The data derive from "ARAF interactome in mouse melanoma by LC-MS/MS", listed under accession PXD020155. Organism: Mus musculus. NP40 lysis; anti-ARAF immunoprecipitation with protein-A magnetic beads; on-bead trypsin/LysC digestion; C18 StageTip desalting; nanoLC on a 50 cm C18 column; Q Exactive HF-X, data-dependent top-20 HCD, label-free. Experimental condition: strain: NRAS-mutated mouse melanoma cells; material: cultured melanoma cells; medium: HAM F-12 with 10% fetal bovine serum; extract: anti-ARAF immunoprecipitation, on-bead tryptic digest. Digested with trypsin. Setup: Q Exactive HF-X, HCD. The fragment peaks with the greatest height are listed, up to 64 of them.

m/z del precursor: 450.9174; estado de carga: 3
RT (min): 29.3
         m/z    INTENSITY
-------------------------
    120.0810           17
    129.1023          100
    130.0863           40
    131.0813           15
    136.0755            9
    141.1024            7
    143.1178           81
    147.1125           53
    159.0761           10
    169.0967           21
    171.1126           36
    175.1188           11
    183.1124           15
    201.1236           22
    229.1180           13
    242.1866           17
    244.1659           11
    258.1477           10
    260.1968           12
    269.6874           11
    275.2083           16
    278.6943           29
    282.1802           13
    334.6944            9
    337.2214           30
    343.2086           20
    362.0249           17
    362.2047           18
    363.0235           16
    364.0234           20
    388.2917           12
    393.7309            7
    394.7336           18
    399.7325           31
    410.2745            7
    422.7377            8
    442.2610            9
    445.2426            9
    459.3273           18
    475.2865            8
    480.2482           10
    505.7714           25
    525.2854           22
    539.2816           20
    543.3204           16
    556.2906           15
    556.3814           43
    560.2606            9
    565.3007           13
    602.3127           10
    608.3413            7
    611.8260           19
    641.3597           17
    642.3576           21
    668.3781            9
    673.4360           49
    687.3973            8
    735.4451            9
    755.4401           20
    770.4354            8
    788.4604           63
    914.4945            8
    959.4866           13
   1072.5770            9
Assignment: KLREDSFLGSAK (confidence 99%)
Modified residues: none; Formula: C59H99N17O19; Calculated mass: 1349.7303 Da; Cleavages seen: 6 of 11; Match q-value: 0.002; Neutral mass: 1349.730 Da; Order not fixed by the main ion series: R3-D5, S6-F7, G9-A11
Marked peaks: F immonium = 120.08, y1-H2O = 129.10, y1-NH3 = 130.09, y1 = 147.11, y2-NH3 = 201.12, b2 = 242.19, y4 = 362.20, precursor-NH3+++ = 445.24, y5 = 475.29, y11++ = 611.83, b5 = 642.36